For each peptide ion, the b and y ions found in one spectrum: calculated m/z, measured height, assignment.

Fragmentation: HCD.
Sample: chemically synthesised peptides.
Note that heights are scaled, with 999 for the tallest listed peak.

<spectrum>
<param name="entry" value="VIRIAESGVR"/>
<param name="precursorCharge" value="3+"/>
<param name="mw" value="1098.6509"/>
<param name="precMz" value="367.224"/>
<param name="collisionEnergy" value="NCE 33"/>
<msms>
<ion mz="175.119" intensity="460" ion="y1"/>
<ion mz="185.134" intensity="50" ion="b3^2"/>
<ion mz="209.624" intensity="20" ion="y4^2"/>
<ion mz="213.160" intensity="30" ion="b2"/>
<ion mz="274.187" intensity="80" ion="y2"/>
<ion mz="331.209" intensity="340" ion="y3"/>
<ion mz="369.261" intensity="210" ion="b3"/>
<ion mz="418.241" intensity="549" ion="y4"/>
<ion mz="444.257" intensity="490" ion="y8^2"/>
<ion mz="482.345" intensity="90" ion="b4"/>
<ion mz="500.799" intensity="999" ion="y9^2"/>
<ion mz="547.283" intensity="150" ion="y5"/>
<ion mz="553.382" intensity="160" ion="b5"/>
<ion mz="618.321" intensity="130" ion="y6"/>
<ion mz="682.425" intensity="70" ion="b6"/>
<ion mz="731.405" intensity="130" ion="y7"/>
<ion mz="826.478" intensity="20" ion="b8"/>
</msms>
</spectrum>

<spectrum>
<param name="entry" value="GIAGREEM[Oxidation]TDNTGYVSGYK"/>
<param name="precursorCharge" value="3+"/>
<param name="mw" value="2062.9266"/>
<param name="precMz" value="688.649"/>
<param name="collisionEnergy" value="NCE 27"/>
<msms>
<ion mz="147.113" intensity="60" ion="y1"/>
<ion mz="171.113" intensity="460" ion="b2"/>
<ion mz="242.150" intensity="100" ion="b3"/>
<ion mz="310.176" intensity="40" ion="y2"/>
<ion mz="367.198" intensity="80" ion="y3"/>
<ion mz="430.700" intensity="40" ion="b8^2"/>
<ion mz="437.719" intensity="20" ion="y8^2"/>
<ion mz="454.230" intensity="240" ion="y4"/>
<ion mz="481.224" intensity="20" ion="b9^2"/>
<ion mz="538.737" intensity="100" ion="b10^2"/>
<ion mz="553.298" intensity="200" ion="y5"/>
<ion mz="584.315" intensity="40" ion="b6"/>
<ion mz="595.759" intensity="60" ion="b11^2"/>
<ion mz="646.283" intensity="220" ion="b12^2"/>
<ion mz="674.794" intensity="40" ion="b13^2"/>
<ion mz="713.358" intensity="120" ion="b7"/>
<ion mz="716.361" intensity="140" ion="y6"/>
<ion mz="773.383" intensity="699" ion="y7"/>
<ion mz="860.393" intensity="140" ion="b8"/>
<ion mz="874.430" intensity="280" ion="y8"/>
<ion mz="883.388" intensity="20" ion="y15^2"/>
<ion mz="911.899" intensity="220" ion="y16^2"/>
<ion mz="947.418" intensity="999" ion="y17^2"/>
<ion mz="961.441" intensity="60" ion="b9"/>
<ion mz="988.473" intensity="300" ion="y9"/>
<ion mz="1076.468" intensity="80" ion="b10"/>
<ion mz="1103.500" intensity="100" ion="y10"/>
<ion mz="1190.511" intensity="60" ion="b11"/>
<ion mz="1204.548" intensity="60" ion="y11"/>
</msms>
</spectrum>

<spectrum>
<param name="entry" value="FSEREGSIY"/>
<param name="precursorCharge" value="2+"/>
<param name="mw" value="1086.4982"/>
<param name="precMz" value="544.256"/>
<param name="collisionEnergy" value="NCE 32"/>
<msms>
<ion mz="182.081" intensity="999" ion="y1"/>
<ion mz="235.108" intensity="50" ion="b2"/>
<ion mz="295.165" intensity="60" ion="y2"/>
<ion mz="397.177" intensity="30" ion="b7^2"/>
<ion mz="520.251" intensity="70" ion="b4"/>
<ion mz="649.294" intensity="30" ion="b5"/>
<ion mz="706.315" intensity="70" ion="b6"/>
<ion mz="724.362" intensity="50" ion="y6"/>
<ion mz="793.348" intensity="949" ion="b7"/>
<ion mz="853.405" intensity="170" ion="y7"/>
<ion mz="906.432" intensity="480" ion="b8"/>
<ion mz="940.437" intensity="250" ion="y8"/>
</msms>
</spectrum>

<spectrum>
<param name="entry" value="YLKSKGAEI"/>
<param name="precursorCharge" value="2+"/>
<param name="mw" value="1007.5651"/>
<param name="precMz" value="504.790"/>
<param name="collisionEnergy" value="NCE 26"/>
<msms>
<ion mz="132.102" intensity="70" ion="y1"/>
<ion mz="261.145" intensity="20" ion="y2"/>
<ion mz="277.155" intensity="280" ion="b2"/>
<ion mz="366.716" intensity="270" ion="y7^2"/>
<ion mz="389.203" intensity="10" ion="y4"/>
<ion mz="405.250" intensity="20" ion="b3"/>
<ion mz="423.258" intensity="190" ion="y8^2"/>
<ion mz="439.243" intensity="330" ion="b8^2"/>
<ion mz="492.282" intensity="20" ion="b4"/>
<ion mz="517.298" intensity="40" ion="y5"/>
<ion mz="604.330" intensity="350" ion="y6"/>
<ion mz="620.377" intensity="30" ion="b5"/>
<ion mz="732.425" intensity="999" ion="y7"/>
<ion mz="748.435" intensity="80" ion="b7"/>
<ion mz="845.509" intensity="120" ion="y8"/>
<ion mz="877.478" intensity="120" ion="b8"/>
</msms>
</spectrum>

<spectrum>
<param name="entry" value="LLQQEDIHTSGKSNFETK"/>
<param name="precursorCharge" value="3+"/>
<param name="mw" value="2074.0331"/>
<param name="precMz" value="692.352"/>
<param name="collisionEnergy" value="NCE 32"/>
<msms>
<ion mz="147.113" intensity="380" ion="y1"/>
<ion mz="227.175" intensity="904" ion="b2"/>
<ion mz="248.160" intensity="809" ion="y2"/>
<ion mz="355.234" intensity="285" ion="b3"/>
<ion mz="377.203" intensity="190" ion="y3"/>
<ion mz="524.271" intensity="143" ion="y4"/>
<ion mz="549.775" intensity="190" ion="y10^2"/>
<ion mz="618.304" intensity="761" ion="y11^2"/>
<ion mz="638.314" intensity="95" ion="y5"/>
<ion mz="674.846" intensity="428" ion="y12^2"/>
<ion mz="725.346" intensity="428" ion="y6"/>
<ion mz="732.360" intensity="523" ion="y13^2"/>
<ion mz="796.881" intensity="714" ion="y14^2"/>
<ion mz="860.910" intensity="999" ion="y15^2"/>
<ion mz="910.463" intensity="380" ion="y8"/>
<ion mz="924.940" intensity="904" ion="y16^2"/>
<ion mz="981.482" intensity="476" ion="y17^2"/>
<ion mz="997.495" intensity="571" ion="y9"/>
<ion mz="1098.543" intensity="619" ion="y10"/>
<ion mz="1235.601" intensity="428" ion="y11"/>
<ion mz="1348.686" intensity="143" ion="y12"/>
</msms>
</spectrum>

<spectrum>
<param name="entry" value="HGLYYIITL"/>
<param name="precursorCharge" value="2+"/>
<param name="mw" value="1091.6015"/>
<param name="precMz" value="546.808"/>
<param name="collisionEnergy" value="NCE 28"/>
<msms>
<ion mz="132.102" intensity="220" ion="y1"/>
<ion mz="195.088" intensity="30" ion="b2"/>
<ion mz="233.150" intensity="839" ion="y2"/>
<ion mz="308.172" intensity="40" ion="b3"/>
<ion mz="346.234" intensity="30" ion="y3"/>
<ion mz="374.195" intensity="60" ion="b6^2"/>
<ion mz="430.737" intensity="20" ion="b7^2"/>
<ion mz="471.235" intensity="80" ion="b4"/>
<ion mz="481.261" intensity="120" ion="b8^2"/>
<ion mz="634.298" intensity="440" ion="b5"/>
<ion mz="747.382" intensity="999" ion="b6"/>
<ion mz="860.466" intensity="559" ion="b7"/>
</msms>
</spectrum>